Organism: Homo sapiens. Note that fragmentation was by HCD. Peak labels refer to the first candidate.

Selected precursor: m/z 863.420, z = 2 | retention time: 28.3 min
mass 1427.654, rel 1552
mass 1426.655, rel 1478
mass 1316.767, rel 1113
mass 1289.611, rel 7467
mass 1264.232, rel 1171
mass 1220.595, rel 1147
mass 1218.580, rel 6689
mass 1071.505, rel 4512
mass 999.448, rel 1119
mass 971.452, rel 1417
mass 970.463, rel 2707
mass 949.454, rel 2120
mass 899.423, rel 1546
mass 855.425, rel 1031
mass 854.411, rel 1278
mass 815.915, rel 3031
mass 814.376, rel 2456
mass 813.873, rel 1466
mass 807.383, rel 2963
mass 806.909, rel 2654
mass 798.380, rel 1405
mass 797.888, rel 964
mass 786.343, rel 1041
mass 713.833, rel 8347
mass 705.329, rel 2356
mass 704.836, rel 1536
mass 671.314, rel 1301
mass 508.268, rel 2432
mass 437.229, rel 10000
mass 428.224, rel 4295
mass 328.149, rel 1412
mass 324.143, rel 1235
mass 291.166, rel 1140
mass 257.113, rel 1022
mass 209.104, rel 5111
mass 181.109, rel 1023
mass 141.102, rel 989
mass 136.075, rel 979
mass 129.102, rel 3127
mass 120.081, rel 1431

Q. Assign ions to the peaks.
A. b(3) = 437.229, y(13)^2 = 713.833, y(12) = 1289.611, y(11) = 1218.580, int(HA) = 209.104, y(10) = 1071.505, y(4) = 428.224, y(1)-H2O = 129.102, y(9) = 970.463, b(4) = 508.268, y(13)-NH3^2 = 705.329, y(13) 13C = 1427.654, y(8) = 899.423, y(13)-H2O^2 = 704.836, y(13) = 1426.655, immonium F = 120.081, y(14)-NH3^2 = 798.380, y(6) = 671.314, prec-H2O^2 = 854.411, int(WH) = 324.143, y(3) = 291.166, y(7) = 786.343, int(HA-CO) = 181.109

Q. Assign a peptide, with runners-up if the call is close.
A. IWHAFTALDQDHSGK
Confidence: near certain, 99%

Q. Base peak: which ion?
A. m/z 437.229 is assigned as b(3), that is, the first 3 residues (IWH), charge 1+.

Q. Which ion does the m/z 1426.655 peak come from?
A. At m/z 1426.655: y(13), corresponding to the last 13 residues (HAFTALDQDHSGK), charge 1+.